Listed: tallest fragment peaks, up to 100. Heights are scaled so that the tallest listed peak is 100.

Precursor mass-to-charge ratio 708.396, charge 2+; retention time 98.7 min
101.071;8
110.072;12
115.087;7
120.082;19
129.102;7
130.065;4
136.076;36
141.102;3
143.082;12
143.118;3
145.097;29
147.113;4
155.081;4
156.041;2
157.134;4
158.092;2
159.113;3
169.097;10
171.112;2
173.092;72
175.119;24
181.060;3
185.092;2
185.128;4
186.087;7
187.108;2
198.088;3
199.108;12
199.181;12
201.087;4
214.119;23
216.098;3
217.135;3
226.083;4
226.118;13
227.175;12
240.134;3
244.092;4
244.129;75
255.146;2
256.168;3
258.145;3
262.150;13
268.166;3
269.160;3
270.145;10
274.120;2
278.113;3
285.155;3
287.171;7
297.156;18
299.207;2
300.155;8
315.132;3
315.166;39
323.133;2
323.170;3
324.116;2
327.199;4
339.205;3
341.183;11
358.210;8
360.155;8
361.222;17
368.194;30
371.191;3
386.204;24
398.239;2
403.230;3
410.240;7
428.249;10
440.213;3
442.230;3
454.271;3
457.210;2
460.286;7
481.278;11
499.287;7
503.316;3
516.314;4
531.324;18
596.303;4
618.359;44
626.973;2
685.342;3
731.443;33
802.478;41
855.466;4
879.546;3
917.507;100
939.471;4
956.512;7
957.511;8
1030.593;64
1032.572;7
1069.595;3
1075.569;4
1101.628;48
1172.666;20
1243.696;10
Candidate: TAAAALDALSAVVSR (very high)
Molecular formula: C60H106N18O21
Intensity explained: 75%
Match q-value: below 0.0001
Protein match: Histone family protein DNA-binding protein (Pden_0405, A1AZ25)
Location: 28-42
Protein's organism: Paracoccus denitrificans
Neutral mass: 1414.777 Da
Peaks accounted for:
115.087 → int(AA-CO)
143.082 → int(AA)
143.118 → int(AV-CO)
145.097 → a2
155.081 → b2-H2O
157.134 → int(AL-CO)
158.092 → y1-NH3
159.113 → int(VS-CO)
169.097 → int(VS-H2O)
171.112 → int(AV)
173.092 → b2
175.119 → y1
185.128 → int(AL)
187.108 → int(VS)
214.119 → int(AAA)
226.118 → b3-H2O
240.134 → int(SAV-H2O)
244.129 → b3
256.168 → int(AAL)
258.145 → int(SAV)
262.150 → y2
285.155 → int(AAAA)
287.171 → a4
297.156 → b4-H2O
300.155 → int(ALD)
315.166 → b4
358.210 → a5
361.222 → y3
368.194 → b5-H2O
371.191 → int(AALD)
386.204 → b5
460.286 → y4
481.278 → b6-H2O
499.287 → b6
531.324 → y5
596.303 → b7-H2O
618.359 → y6
731.443 → y7
802.478 → y8
917.507 → y9
956.512 → b11
957.511 → b11 M+1
1030.593 → y10
1101.628 → y11
1172.666 → y12
1243.696 → y13
Likely also present: QDPPFDMGYITTTHLLDR, charge 3, m/z 707.34; its peaks: b2 244.092, y3 403.230, y4 516.314, y7 855.466, y9 1069.595

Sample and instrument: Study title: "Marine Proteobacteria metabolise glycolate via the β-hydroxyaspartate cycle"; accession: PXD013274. The sample material stems from Paracoccus denitrificans PD1222. Recorded for this sample: strain: PD1222; material: cells; time: mid-exponential phase; extract: SDS lysate, tryptic peptides (SP3). The proteins were cleaved with trypsin. MS/MS acquired on Q Exactive.